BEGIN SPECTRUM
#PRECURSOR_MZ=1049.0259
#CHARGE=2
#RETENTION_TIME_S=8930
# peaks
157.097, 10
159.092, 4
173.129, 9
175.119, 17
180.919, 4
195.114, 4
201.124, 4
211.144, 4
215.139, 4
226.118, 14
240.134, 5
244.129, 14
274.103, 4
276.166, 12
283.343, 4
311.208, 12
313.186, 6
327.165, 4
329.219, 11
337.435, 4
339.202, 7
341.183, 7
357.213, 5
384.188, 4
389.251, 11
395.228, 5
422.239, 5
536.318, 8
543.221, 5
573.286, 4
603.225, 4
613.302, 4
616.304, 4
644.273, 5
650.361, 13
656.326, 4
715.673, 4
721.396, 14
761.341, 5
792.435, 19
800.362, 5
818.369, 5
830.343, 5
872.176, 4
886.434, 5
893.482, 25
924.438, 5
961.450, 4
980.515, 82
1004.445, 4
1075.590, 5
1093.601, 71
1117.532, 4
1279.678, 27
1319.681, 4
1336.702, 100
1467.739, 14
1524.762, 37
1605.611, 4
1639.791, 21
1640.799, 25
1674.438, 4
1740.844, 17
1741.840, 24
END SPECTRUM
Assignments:
- y1 +R, 175.119
- y2 +T, 276.166
- y3 +L, 389.251
- y4 +F, 536.318
- y5 +N, 650.361
- y6 +A, 721.396
- y7 +A, 792.435
- y8 +T, 893.482
- y9 +S, 980.515
- y10 +L, 1093.601
- y11 +W, 1279.678
- y12 +G, 1336.702
- y13 +M, 1467.739
- y14 +G, 1524.762
- y15 +D, 1639.791
- y16 +T, 1740.844
- b2 +VG, 157.097
- b3 +S, 244.129
- b4 +I, 357.213
- b6 +TD, 573.286
- b8 +GM, 761.341
- b9 +G, 818.369
- b10 +W, 1004.445
- b11 +L, 1117.532
- y10-H2O, 1075.590
- y12-NH3, 1319.681
- b3-H2O, 226.118
- b4-H2O, 339.202
- b9-H2O, 800.362
- a4, 329.219
- SI-CO internal, 173.129
- SI internal, 201.124
- IT internal, 215.139
- TDG internal, 274.103
- imm W, 159.092
- y15 13C, 1640.799
- y16 13C, 1741.840
Best match: VGSITDGMGWLSTAANFLTR
Probability correct: 99%
Modifications: none; Cleavages seen: 18 of 19; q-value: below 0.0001

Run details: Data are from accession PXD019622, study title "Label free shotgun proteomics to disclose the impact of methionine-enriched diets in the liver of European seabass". Organism(s): Dicentrarchus labrax. Proteins were digested with trypsin. The instrument used was Q Exactive.